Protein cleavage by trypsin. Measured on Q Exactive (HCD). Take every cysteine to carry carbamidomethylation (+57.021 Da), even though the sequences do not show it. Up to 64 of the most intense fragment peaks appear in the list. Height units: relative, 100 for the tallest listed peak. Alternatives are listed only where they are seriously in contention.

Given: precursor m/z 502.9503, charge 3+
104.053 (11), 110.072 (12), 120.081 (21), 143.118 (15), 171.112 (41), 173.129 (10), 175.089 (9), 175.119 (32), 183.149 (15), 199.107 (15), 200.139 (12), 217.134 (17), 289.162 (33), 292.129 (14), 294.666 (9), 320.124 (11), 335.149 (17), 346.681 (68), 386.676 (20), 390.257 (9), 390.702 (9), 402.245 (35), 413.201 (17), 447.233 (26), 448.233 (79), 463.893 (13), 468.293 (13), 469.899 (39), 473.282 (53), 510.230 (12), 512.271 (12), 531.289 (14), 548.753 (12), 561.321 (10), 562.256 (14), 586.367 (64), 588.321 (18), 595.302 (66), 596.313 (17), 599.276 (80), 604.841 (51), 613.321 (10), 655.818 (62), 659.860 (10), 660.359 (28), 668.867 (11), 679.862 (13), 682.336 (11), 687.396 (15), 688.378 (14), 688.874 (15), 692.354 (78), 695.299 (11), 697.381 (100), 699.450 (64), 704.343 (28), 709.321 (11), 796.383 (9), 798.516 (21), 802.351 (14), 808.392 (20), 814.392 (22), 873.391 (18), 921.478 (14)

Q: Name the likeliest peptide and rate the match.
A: LGQSADHVILALGGR, probability 0.99

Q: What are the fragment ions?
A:
| m/z | ion |
|---|---|
| 175.12 | y1 |
| 289.16 | y3 |
| 402.25 | y4 |
| 473.28 | y5 |
| 586.37 | y6 |
| 699.45 | y7 |
| 798.52 | y8 |
| 468.29 | y9++ |
| 561.32 | y11++ |
| 604.84 | y12++ |
| 668.87 | y13++ |
| 697.38 | y14++ |
| 171.11 | b2 |
| 709.32 | b7 |
| 808.39 | b8 |
| 921.48 | b9 |
| 659.86 | y13-H2O++ |
| 660.36 | y13-NH3++ |
| 688.38 | y14-H2O++ |
| 143.12 | a2 |
| 110.07 | H immonium |
| 688.87 | y14-H2O++ 13C |